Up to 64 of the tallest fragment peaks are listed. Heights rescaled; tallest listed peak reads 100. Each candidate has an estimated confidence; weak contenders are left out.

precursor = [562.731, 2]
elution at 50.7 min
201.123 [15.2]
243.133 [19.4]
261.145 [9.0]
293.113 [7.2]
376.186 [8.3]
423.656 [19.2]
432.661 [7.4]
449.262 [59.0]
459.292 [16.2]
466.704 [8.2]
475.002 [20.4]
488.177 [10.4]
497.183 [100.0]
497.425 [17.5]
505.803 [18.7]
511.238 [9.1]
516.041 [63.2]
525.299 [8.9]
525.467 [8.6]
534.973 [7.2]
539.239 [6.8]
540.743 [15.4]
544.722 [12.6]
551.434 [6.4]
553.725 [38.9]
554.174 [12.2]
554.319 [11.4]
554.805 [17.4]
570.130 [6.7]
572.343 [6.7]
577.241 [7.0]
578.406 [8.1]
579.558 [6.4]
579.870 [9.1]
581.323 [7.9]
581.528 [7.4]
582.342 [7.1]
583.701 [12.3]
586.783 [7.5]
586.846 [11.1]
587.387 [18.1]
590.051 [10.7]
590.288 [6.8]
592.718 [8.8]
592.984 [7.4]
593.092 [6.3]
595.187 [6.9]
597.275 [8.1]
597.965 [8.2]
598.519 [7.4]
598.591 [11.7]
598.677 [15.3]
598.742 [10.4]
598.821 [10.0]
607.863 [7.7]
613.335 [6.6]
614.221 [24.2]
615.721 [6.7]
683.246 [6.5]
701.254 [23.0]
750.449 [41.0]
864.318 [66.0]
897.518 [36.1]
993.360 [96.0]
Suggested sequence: HESMESYEL - 0.98
Modified residues: none; Elemental formula: C47H69N11O19S; Calculated mass: 1123.4492 Da; Explained intensity: 39%; Backbone bonds with an ion: 4 of 8; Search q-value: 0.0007; Protein match: Matrix Gla protein (MGP, P08493); Taxon: Homo sapiens
Annotation: {"y2-H2O": 243.133, "y2": 261.145, "b7-H2O^2": 423.656, "b7^2": 432.661, "b8-H2O^2": 488.177, "b8^2": 497.183, "y4": 511.238, "precursor-H2O^2": 553.725, "b5": 614.221, "b6-H2O": 683.246, "b6": 701.254, "b7": 864.318, "b8": 993.360}
Likely co-fragmented peptide: DIFYKAIQK (2+), giving b3 376.186, y4 459.292, y5 587.387, y6 750.449, y7 897.518

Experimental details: Species: Homo sapiens. Enzyme field: none; sample not digested. Precursors were fragmented using CID; instrument: LTQ Orbitrap.